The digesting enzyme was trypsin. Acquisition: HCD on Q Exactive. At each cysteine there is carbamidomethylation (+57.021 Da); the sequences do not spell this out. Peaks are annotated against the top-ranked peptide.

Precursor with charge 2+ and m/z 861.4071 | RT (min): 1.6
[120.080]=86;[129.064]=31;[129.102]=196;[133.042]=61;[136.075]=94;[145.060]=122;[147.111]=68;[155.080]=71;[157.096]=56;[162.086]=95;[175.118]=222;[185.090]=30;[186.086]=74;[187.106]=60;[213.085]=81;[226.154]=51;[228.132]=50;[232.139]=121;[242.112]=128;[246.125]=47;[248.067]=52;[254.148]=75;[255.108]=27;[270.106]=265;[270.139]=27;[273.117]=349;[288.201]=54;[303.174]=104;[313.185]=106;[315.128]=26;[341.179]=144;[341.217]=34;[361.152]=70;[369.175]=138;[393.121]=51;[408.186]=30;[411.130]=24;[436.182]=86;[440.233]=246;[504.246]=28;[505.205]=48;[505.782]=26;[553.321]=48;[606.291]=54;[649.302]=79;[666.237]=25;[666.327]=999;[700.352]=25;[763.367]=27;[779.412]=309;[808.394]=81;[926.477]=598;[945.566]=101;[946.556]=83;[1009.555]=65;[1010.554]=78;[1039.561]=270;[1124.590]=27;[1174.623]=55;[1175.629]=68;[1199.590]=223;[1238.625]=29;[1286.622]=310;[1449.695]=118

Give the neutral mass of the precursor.
Applying (m/z − 1.00728) × 2 yields 1720.800 Da.

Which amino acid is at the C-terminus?
It is arginine (R).

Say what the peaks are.
175.118 = y1, 232.139 = y2, 303.174 = y3, 440.233 = y4, 666.327 = y6, 779.412 = y7, 926.477 = y8, 1039.561 = y9, 1199.590 = y10, 1286.622 = y11, 1449.695 = y12, 145.060 = b2, 273.117 = b3, 436.182 = b4, 649.302 = y6-NH3, 255.108 = b3-H2O, 505.205 = b5-H2O, 408.186 = a4, 129.064 = internal-AG, 186.086 = internal-GQ, 248.067 = internal-SC, 361.152 = internal-SCI, 393.121 = internal-YSC-H2O, 411.130 = internal-YSC, 120.080 = immonium F, 133.042 = immonium C(cam), 136.075 = immonium Y

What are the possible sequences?
SGQYSCIFLPEHAGR - 99%

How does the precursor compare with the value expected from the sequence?
The calculated m/z equals 861.4068; accordingly, the error equals +0.3 ppm.